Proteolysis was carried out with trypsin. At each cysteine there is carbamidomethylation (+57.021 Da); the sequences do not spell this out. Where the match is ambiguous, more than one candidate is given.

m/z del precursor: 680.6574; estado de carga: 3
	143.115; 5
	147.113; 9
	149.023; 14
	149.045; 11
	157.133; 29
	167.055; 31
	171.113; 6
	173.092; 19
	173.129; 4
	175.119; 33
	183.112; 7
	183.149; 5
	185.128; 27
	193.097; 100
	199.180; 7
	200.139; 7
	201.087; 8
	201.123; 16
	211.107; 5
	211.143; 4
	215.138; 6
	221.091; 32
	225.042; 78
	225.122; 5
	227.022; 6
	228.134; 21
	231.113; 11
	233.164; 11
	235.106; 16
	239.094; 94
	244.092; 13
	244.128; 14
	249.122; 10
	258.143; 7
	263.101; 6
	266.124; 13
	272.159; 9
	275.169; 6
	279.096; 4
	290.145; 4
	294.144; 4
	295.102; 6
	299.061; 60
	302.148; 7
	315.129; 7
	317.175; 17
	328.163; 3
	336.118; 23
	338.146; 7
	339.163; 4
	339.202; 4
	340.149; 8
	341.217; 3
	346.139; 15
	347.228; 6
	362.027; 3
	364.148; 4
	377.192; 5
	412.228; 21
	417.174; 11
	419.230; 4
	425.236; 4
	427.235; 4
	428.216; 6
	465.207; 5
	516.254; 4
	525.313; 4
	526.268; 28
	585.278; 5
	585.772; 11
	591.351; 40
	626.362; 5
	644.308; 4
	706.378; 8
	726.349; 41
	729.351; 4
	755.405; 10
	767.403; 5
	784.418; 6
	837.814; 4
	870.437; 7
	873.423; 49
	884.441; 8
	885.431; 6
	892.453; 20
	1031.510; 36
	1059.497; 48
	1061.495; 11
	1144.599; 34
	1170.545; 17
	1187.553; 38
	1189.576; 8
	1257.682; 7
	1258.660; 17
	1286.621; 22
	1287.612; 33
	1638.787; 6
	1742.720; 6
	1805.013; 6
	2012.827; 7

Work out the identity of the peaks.
* 175.119 = y1
* 290.145 = y2
* 526.268 = y4
* 328.163 = y5^2+
* 726.349 = y6
* 873.423 = y7
* 1059.497 = y8
* 1187.553 = y9
* 1286.621 = y10
* 221.091 = b2
* 336.118 = b3
* 585.278 = y9-H2O^2+
* 585.772 = y9-NH3^2+
* 193.097 = a2
* 272.159 = internal TAV
* 338.146 = internal AEH
* 346.139 = internal DFT-H2O
* 364.148 = internal DFT
* 419.230 = internal FTAV

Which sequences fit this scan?
GYDFTAVVQWFAEHVDR (99%)